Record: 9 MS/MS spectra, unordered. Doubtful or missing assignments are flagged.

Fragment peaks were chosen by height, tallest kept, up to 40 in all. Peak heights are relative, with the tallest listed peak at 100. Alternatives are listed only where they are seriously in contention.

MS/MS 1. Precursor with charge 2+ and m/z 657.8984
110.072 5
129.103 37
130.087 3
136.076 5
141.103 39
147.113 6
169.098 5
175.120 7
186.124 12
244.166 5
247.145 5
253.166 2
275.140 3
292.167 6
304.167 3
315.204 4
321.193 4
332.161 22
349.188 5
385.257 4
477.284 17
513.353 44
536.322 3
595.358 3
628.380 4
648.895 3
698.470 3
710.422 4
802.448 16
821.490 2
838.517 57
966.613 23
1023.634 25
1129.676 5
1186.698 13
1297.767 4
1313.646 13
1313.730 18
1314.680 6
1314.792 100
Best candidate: K[Carbamidomethyl]YKPLDLRPK
Assignment confidence: tentative
Also possible: KYK[Carbamidomethyl]PLDLRPK [speculative]; [Carbamidomethyl]-KYKPLDLRPK [speculative]
The peaks do not settle the modification site.
Precursor neutral mass: 1313.782 Da
Annotated peaks (best match):
110.072 5 ?
129.103 37 y(1)-18
130.087 3 y(1)-17
136.076 5 Y immonium
141.103 39 ?
147.113 6 y(1)
169.098 5 ?
175.120 7 ?
186.124 12 ?
244.166 5 y(2)
247.145 5 ?
253.166 2 ?
275.140 3 ?
292.167 6 internal YK
304.167 3 ?
315.204 4 ?
321.193 4 a(2)
332.161 22 b(2)-17
349.188 5 b(2)
385.257 4 ?
477.284 17 b(3)
513.353 44 y(4)
536.322 3 b(8)^2+
595.358 3 internal PLDLR
628.380 4 y(5)
648.895 3 parent-18^2+
698.470 3 ?
710.422 4 ?
802.448 16 b(6)
821.490 2 y(7)-17
838.517 57 y(7)
966.613 23 y(8)
1023.634 25 ?
1129.676 5 y(9)
1186.698 13 ?
1297.767 4 ?
1313.646 13 ?
1313.730 18 ?
1314.680 6 ?
1314.792 100 parent

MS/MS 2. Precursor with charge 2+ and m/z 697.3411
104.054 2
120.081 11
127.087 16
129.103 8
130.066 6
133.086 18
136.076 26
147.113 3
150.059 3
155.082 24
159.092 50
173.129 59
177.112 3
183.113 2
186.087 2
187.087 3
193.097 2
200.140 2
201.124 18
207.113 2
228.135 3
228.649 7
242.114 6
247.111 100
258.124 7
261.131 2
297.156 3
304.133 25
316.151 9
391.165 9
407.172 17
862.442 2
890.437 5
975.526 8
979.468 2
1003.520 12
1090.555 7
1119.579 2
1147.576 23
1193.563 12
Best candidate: SIDVDRGFLSGPM
Assignment confidence: firm
Calculated monoisotopic mass: 1392.6708 Da
Intensity explained: 68%
Cleavages seen: 8 of 12
Organism: Mus musculus
Precursor neutral mass: 1392.668 Da
Annotated peaks:
104.054 2 M immonium
120.081 11 F immonium
127.087 16 internal GP-28
129.103 8 ?
130.066 6 ?
133.086 18 ?
136.076 26 ?
147.113 3 ?
150.059 3 y(1)
155.082 24 internal GP
159.092 50 ?
173.129 59 a(2)
177.112 3 ?
183.113 2 b(2)-18
186.087 2 ?
187.087 3 ?
193.097 2 ?
200.140 2 ?
201.124 18 b(2)
207.113 2 ?
228.135 3 ?
228.649 7 ?
242.114 6 internal SGP
247.111 100 y(2)
258.124 7 ?
261.131 2 ?
297.156 3 ?
304.133 25 y(3)
316.151 9 b(3)
391.165 9 y(4)
407.172 17 ?
862.442 2 a(8)
890.437 5 b(8)
975.526 8 a(9)
979.468 2 y(9)
1003.520 12 b(9)
1090.555 7 b(10)
1119.579 2 a(11)
1147.576 23 b(11)
1193.563 12 y(11)

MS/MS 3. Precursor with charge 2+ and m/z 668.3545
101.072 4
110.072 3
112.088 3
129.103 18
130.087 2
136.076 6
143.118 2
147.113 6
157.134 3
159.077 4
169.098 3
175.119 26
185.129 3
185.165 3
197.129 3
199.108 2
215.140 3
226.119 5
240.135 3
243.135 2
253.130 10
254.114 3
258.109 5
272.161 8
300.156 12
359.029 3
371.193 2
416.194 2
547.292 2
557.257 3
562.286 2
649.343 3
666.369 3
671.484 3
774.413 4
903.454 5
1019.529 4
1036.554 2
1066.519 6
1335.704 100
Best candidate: LE[Carbamidomethyl]QEIATYRR
Assignment confidence: speculative
Also possible: [Carbamidomethyl]-LEQEIATYRR [speculative]; LEQE[Carbamidomethyl]IATYRR [speculative]
The peaks do not settle the modification site.
Precursor neutral mass: 1334.694 Da
Annotated peaks (best match):
101.072 4 Q immonium
110.072 3 ?
112.088 3 R-17 immonium
129.103 18 ?
130.087 2 ?
136.076 6 Y immonium
143.118 2 ?
147.113 6 ?
157.134 3 ?
159.077 4 ?
169.098 3 ?
175.119 26 y(1)
185.129 3 ?
185.165 3 ?
197.129 3 ?
199.108 2 ?
215.140 3 ?
226.119 5 ?
240.135 3 ?
243.135 2 ?
253.130 10 ?
254.114 3 ?
258.109 5 ?
272.161 8 a(2)
300.156 12 b(2)
359.029 3 ?
371.193 2 internal QEI
416.194 2 ?
547.292 2 ?
557.257 3 b(4)
562.286 2 ?
649.343 3 y(5)-17
666.369 3 y(5)
671.484 3 ?
774.413 4 ?
903.454 5 ?
1019.529 4 y(8)-17
1036.554 2 y(8)
1066.519 6 ?
1335.704 100 parent

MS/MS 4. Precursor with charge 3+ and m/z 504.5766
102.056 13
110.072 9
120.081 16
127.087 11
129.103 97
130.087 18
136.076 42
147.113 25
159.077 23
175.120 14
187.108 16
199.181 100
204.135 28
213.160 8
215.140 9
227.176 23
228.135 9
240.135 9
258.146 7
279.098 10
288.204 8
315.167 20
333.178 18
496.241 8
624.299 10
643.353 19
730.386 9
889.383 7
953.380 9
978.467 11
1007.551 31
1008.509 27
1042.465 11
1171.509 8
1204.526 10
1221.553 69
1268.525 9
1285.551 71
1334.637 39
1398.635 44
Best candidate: ILNEM[Oxidation]RDQYE[Carbamidomethyl]K
Assignment confidence: fair
Precursor neutral mass: 1510.708 Da
Annotated peaks:
102.056 13 E immonium
110.072 9 ?
120.081 16 ?
127.087 11 ?
129.103 97 y(1)-18
130.087 18 y(1)-17
136.076 42 Y immonium
147.113 25 y(1)
159.077 23 ?
175.120 14 ?
187.108 16 ?
199.181 100 a(2)
204.135 28 ?
213.160 8 ?
215.140 9 ?
227.176 23 b(2)
228.135 9 internal LN
240.135 9 ?
258.146 7 ?
279.098 10 ?
288.204 8 ?
315.167 20 y(2)-18
333.178 18 y(2)
496.241 8 y(3)
624.299 10 y(4)
643.353 19 ?
730.386 9 ?
889.383 7 ?
953.380 9 ?
978.467 11 y(7)-64
1007.551 31 ?
1008.509 27 ?
1042.465 11 y(7)
1171.509 8 y(8)
1204.526 10 ?
1221.553 69 y(9)-64
1268.525 9 y(9)-17
1285.551 71 y(9)
1334.637 39 y(10)-64
1398.635 44 y(10)

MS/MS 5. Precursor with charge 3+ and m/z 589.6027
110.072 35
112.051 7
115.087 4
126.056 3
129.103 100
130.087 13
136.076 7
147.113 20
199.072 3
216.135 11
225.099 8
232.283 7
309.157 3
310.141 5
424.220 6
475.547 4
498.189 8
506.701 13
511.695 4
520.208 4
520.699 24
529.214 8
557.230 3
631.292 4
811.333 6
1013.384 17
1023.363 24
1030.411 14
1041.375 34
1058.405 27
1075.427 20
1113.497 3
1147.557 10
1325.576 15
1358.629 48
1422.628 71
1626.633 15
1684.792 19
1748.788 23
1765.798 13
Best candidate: ESKPPDSSKD[Methyl]EC[Carbamidomethyl]M[Oxidation]VK
Assignment confidence: speculative
Also possible: ESKPPDSSKDE[Methyl]C[Carbamidomethyl]M[Oxidation]VK [speculative]
The peaks do not settle the modification site.
Precursor neutral mass: 1765.786 Da
Annotated peaks (best match):
110.072 35 ?
112.051 7 ?
115.087 4 ?
126.056 3 ?
129.103 100 y(1)-18
130.087 13 y(1)-17
136.076 7 ?
147.113 20 y(1)
199.072 3 b(2)-18
216.135 11 ?
225.099 8 ?
232.283 7 ?
309.157 3 ?
310.141 5 internal PPD
424.220 6 b(4)-18
475.547 4 ?
498.189 8 ?
506.701 13 ?
511.695 4 ?
520.208 4 ?
520.699 24 ?
529.214 8 ?
557.230 3 ?
631.292 4 ?
811.333 6 y(6)
1013.384 17 ?
1023.363 24 ?
1030.411 14 ?
1041.375 34 ?
1058.405 27 ?
1075.427 20 ?
1113.497 3 y(9)
1147.557 10 ?
1325.576 15 y(11)
1358.629 48 y(12)-64
1422.628 71 y(12)
1626.633 15 ?
1684.792 19 ?
1748.788 23 ?
1765.798 13 ?

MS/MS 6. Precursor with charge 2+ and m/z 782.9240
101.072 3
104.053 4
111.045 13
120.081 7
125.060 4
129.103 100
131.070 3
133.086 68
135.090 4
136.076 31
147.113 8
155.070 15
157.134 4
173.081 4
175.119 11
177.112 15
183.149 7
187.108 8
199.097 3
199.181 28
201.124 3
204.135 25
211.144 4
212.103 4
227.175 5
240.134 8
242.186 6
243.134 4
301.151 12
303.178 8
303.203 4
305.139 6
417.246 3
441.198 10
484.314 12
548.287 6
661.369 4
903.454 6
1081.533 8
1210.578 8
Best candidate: no confident match
Precursor neutral mass: 1563.833 Da

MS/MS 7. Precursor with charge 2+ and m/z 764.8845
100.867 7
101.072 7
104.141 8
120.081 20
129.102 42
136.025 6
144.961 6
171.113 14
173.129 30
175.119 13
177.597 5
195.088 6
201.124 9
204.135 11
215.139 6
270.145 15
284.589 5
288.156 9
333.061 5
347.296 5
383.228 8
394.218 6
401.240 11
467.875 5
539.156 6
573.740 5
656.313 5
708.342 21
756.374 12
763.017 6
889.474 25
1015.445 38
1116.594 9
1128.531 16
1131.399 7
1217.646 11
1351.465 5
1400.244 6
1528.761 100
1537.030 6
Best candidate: ISSLLEEQFQQGK + a sodium ion in place of a proton (+21.982 Da) (site open)
Assignment confidence: good
Organism: Mus musculus
Precursor neutral mass: 1527.754 Da
Annotated peaks:
100.867 7 ?
101.072 7 Q immonium
104.141 8 ?
120.081 20 F immonium
129.102 42 y(1)-18
136.025 6 ?
144.961 6 ?
171.113 14 ?
173.129 30 a(2)
175.119 13 ?
177.597 5 ?
195.088 6 ?
201.124 9 b(2)
204.135 11 y(2)
215.139 6 ?
270.145 15 b(3)-18
284.589 5 ?
288.156 9 b(3)
333.061 5 ?
347.296 5 ?
383.228 8 b(4)-18
394.218 6 ?
401.240 11 b(4)
467.875 5 ?
539.156 6 ?
573.740 5 ?
656.313 5 y(11)-17^2+
708.342 21 y(12)^2+
756.374 12 parent-17^2+
763.017 6 ?
889.474 25 ?
1015.445 38 y(8)
1116.594 9 ?
1128.531 16 y(9)
1131.399 7 ?
1217.646 11 ?
1351.465 5 ?
1400.244 6 ?
1528.761 100 parent
1537.030 6 ?

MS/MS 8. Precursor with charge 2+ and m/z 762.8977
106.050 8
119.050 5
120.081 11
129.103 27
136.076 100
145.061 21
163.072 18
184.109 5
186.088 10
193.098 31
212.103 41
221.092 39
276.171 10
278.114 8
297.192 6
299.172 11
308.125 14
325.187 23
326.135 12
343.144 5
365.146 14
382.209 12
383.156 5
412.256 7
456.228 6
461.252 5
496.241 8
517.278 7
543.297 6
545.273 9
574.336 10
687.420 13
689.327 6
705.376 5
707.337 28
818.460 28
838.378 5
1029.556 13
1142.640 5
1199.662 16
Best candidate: FKGQILMPNIGYGS
Assignment confidence: firm
Calculated monoisotopic mass: 1523.7806 Da
Intensity explained: 91%
Cleavages seen: 10 of 13
Organism: Mus musculus
Precursor neutral mass: 1523.781 Da
Annotated peaks:
106.050 8 y(1)
119.050 5 ?
120.081 11 F immonium
129.103 27 ?
136.076 100 Y immonium
145.061 21 y(2)-18
163.072 18 y(2)
184.109 5 internal PN-28
186.088 10 internal GQ
193.098 31 internal GY-28
212.103 41 internal PN
221.092 39 internal GY
276.171 10 b(2)
278.114 8 internal GYG
297.192 6 ?
299.172 11 internal GQI
308.125 14 y(3)-18
325.187 23 internal PNI
326.135 12 y(3)
343.144 5 internal MPN
365.146 14 y(4)-18
382.209 12 internal PNIG
383.156 5 y(4)
412.256 7 internal GQIL
456.228 6 internal LMPN
461.252 5 b(4)
496.241 8 y(5)
517.278 7 ?
543.297 6 ?
545.273 9 internal PNIGY
574.336 10 b(5)
687.420 13 b(6)
689.327 6 y(7)-18
705.376 5 ?
707.337 28 y(7)
818.460 28 b(7)
838.378 5 y(8)
1029.556 13 b(9)
1142.640 5 b(10)
1199.662 16 b(11)

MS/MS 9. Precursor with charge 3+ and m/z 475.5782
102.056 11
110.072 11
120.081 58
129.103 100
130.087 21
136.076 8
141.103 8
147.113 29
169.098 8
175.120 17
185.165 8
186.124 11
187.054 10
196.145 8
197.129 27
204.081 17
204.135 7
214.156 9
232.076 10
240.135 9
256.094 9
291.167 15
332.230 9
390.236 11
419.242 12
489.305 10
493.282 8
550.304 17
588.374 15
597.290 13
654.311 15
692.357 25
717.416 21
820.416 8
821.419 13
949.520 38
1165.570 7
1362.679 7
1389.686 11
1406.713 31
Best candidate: QLEKDFNSMK[Carbamidomethyl]K
Assignment confidence: speculative
Precursor neutral mass: 1423.713 Da
Annotated peaks:
102.056 11 E immonium
110.072 11 ?
120.081 58 F immonium
129.103 100 y(1)-18
130.087 21 y(1)-17
136.076 8 ?
141.103 8 ?
147.113 29 y(1)
169.098 8 ?
175.120 17 ?
185.165 8 ?
186.124 11 ?
187.054 10 ?
196.145 8 ?
197.129 27 ?
204.081 17 ?
204.135 7 ?
214.156 9 a(2)
232.076 10 ?
240.135 9 ?
256.094 9 ?
291.167 15 ?
332.230 9 y(2)
390.236 11 ?
419.242 12 ?
489.305 10 ?
493.282 8 ?
550.304 17 y(4)
588.374 15 ?
597.290 13 b(5)-17
654.311 15 ?
692.357 25 ?
717.416 21 ?
820.416 8 ?
821.419 13 ?
949.520 38 ?
1165.570 7 y(9)-18
1362.679 7 ?
1389.686 11 ?
1406.713 31 ?

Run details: Source organism: Mus musculus. Digestion enzyme: trypsin. MS instrument: Q Exactive HF. These are deconvoluted peaks, so an ion of higher charge, the precursor included, can appear at its 1+ m/z.